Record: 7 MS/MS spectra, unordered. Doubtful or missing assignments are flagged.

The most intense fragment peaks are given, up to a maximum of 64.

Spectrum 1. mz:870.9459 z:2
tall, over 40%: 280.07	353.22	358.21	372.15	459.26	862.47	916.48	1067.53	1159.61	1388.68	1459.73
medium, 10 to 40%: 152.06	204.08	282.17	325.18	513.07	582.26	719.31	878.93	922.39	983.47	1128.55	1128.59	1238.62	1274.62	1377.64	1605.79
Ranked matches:
  APLANN(+0.98)GSVLEQSTPNK (95%)
Mods: deamidation on N6; Monoisotopic mass: 1739.8690 Da; Backbone bonds with an ion: 8 of 16
Annotation: 1388.68 y13 | 1159.61 y11 | 358.21 y3 | 353.22 b4 | 1459.73 y14 | 916.48 y8 | 459.26 y4 | 1067.53 b11 | 1274.62 y12

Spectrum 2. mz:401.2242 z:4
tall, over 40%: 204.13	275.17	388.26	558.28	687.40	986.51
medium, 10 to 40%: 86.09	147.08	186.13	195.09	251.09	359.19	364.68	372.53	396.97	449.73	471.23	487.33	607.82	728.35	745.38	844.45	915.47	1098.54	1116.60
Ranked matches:
  KGVHEGHVAAEVIAGK (99%)
Mods: none; Monoisotopic mass: 1600.8685 Da; Backbone bonds with an ion: 8 of 15
Annotation: 275.17 y3 | 204.13 y2 | 986.51 b10 | 558.28 b11++ | 687.40 y7 | 388.26 y4 | 607.82 b12++ | 372.53 b11+++ | 844.45 b8 | 487.33 y5 | 745.38 b7 | 915.47 b9 | 728.35 b7-NH3 | 1098.54 b11-NH3 | 449.73 b9-NH3++ | 364.68 b7-NH3++ | 396.97 prec-NH3++++

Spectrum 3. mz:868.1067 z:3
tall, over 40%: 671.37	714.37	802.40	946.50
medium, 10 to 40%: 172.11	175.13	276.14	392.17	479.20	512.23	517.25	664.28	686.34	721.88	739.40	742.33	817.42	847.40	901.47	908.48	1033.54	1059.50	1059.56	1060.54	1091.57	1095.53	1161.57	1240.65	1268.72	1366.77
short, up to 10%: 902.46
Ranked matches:
  (+28.03)-TTDVTGTIELPEGVEMVMPGDNIK(+28.03) (40%)
  something unlisted (60%)
Annotation: 671.37 y6 | 802.40 y7 | 512.23 int. PEGVE | 901.47 y8 | 1059.56 b10 | 817.42 b8 | 1161.57 y10 | 686.34 b7-H2O

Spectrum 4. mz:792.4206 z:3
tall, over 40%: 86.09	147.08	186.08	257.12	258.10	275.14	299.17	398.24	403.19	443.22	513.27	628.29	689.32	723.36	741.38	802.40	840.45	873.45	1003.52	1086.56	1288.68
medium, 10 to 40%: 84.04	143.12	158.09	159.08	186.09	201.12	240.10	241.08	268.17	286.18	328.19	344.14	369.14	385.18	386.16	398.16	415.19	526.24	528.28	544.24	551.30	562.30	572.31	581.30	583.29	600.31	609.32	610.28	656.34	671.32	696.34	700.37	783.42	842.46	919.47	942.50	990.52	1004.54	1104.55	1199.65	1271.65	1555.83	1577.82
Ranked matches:
  (+57.02)-GALVDDIVYTIALTAIQSAQQQ (75%)
  something unlisted (25%)
Annotation: 299.17 b3 | 840.45 b8 | 257.12 y2-H2O | 723.36 b7-H2O | 802.40 y7 | 147.08 y1 | 403.19 y3 | 628.29 b6 | 873.45 y8 | 1086.56 b10-H2O | 398.24 b4 | 741.38 b7 | 275.14 y2 | 258.10 y2-NH3 | 1288.68 b12 | 689.32 y6 | 513.27 b5 | 1003.52 b9 | 386.16 y3-NH3 | 544.24 y5-NH3 | 415.19 int. QSAQ | 1555.83 b15-H2O | 1199.65 b11-H2O | 158.09 a2 | 186.09 b2 | 610.28 b6-H2O | 1104.55 b10 | 268.17 int. TIA-H2O | 385.18 y3-H2O | 344.14 int. DDI | 84.04 imm. Q-NH3 | 671.32 y6-H2O | 286.18 int. TIA

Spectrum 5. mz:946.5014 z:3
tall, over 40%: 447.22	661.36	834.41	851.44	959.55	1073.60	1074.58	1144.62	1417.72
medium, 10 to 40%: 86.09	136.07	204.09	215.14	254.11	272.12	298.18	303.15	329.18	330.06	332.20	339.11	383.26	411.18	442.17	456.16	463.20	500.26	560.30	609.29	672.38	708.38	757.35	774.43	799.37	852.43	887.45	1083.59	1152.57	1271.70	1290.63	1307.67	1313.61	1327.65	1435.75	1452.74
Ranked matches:
  LTTLQDNTITTSLQYANGQITLN(+0.98)GQK (85%)
  something unlisted (15%)
Mods: deamidation on N23; Monoisotopic mass: 2836.4454 Da; Backbone bonds with an ion: 7 of 25
Annotation: 661.36 y6 | 1417.72 y13-H2O | 447.22 y4 | 215.14 b2 | 560.30 y5 | 887.45 b8 | 774.43 y7 | 298.18 b3-H2O | 1290.63 y12-NH3 | 1307.67 y12

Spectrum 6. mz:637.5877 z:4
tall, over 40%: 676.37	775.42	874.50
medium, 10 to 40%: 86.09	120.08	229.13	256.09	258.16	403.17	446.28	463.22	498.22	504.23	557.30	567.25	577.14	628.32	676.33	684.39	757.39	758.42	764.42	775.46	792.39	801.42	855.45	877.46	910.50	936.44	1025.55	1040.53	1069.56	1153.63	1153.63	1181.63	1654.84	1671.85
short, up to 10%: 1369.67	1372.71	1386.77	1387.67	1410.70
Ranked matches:
  LDLQNGRIDGVFGDTAVVTEWLK with an M+1 precursor (90%)
Mods: none; Monoisotopic mass: 2545.3177 Da; Backbone bonds with an ion: 7 of 22
Annotation: 676.37 y5 | 775.42 y6 | 874.50 y7 | 446.28 y3 | 1153.63 a11 | 1181.63 b11 | 86.09 imm. L/I | 1025.55 b9 | 792.39 b15-H2O++ | 877.46 b17-H2O++ | 1654.84 b16-H2O | 910.50 b8 | 557.30 y4-H2O | 758.42 y6-NH3

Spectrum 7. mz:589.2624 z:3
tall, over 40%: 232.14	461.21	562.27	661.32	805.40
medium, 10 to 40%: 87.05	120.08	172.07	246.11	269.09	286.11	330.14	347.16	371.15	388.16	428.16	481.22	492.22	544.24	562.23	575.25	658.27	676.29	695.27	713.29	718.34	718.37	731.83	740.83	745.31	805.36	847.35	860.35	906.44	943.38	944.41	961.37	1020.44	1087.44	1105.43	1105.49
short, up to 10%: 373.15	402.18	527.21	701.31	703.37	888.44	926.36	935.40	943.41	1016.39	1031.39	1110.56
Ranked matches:
  NGNPSGEGFTSGVTNN(+0.98)GR (98%)
Mods: deamidation on N16; Monoisotopic mass: 1764.7663 Da; Backbone bonds with an ion: 10 of 17
Annotation: 562.27 y5 | 461.21 y4 | 232.14 y2 | 661.32 y6 | 906.44 y9 | 718.34 y7 | 740.83 y15++ | 695.27 b8-H2O | 1087.44 b12-H2O | 286.11 b3 | 731.83 y15-H2O++ | 713.29 b8 | 860.35 b9 | 269.09 b3-NH3 | 172.07 b2 | 371.15 int. PSGE | 120.08 imm. F | 330.14 y3-NH3 | 544.24 y5-H2O | 943.38 b10-H2O | 527.21 b6 | 1031.39 b11-NH3

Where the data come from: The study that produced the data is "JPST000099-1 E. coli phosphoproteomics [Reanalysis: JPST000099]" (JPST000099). The origin of the sample is Escherichia coli. Peptides were produced with trypsin as the protease. The mass spectrometer was TripleTOF 5600.